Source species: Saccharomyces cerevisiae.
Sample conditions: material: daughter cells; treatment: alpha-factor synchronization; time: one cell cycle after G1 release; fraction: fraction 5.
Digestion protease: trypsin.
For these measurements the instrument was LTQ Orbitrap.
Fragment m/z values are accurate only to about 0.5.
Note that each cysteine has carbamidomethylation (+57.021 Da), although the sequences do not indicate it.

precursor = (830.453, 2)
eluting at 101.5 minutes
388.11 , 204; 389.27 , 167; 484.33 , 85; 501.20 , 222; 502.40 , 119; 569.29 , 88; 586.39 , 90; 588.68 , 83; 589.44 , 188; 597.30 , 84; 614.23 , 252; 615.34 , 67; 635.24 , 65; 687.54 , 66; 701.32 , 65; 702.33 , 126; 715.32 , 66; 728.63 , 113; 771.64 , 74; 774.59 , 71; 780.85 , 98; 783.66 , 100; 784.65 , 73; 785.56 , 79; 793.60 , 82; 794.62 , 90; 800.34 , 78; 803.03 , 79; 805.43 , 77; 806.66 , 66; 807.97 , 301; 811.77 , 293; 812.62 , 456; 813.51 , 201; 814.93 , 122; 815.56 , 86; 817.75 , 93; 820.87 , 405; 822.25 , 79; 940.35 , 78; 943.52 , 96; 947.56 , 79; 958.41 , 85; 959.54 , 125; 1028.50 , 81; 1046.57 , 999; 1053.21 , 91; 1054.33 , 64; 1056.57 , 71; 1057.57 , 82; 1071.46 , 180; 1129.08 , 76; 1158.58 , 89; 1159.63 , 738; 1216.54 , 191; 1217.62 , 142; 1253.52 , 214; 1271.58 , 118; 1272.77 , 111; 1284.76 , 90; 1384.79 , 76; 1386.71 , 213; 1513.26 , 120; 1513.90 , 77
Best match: CLNIISEQLSILEK, 0.99
Formula: C72H126N18O24S
Theoretical neutral mass: 1658.8913 Da
Matched intensity: 47%
Cleavages seen: 11 of 13
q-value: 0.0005
Source protein: Autophagy-related protein 34 (ATG34, Q12292)
Protein's organism: Saccharomyces cerevisiae
Measured neutral mass: 1658.891 Da
Peak annotations:
388.11,b3
484.33,b4-NH3 or y4-H2O
501.20,b4
586.39,a5
589.44,y5
597.30,b5-NH3
614.23,b5
615.34,b5 isotope
701.32,b6
702.33,y6
940.35,b8-H2O
958.41,b8
959.54,y8
1028.50,y9-H2O
1046.57,y9
1071.46,b9
1158.58,b10
1159.63,y10
1253.52,b11-H2O
1271.58,b11
1384.79,b12
1386.71,y12
1513.90,b13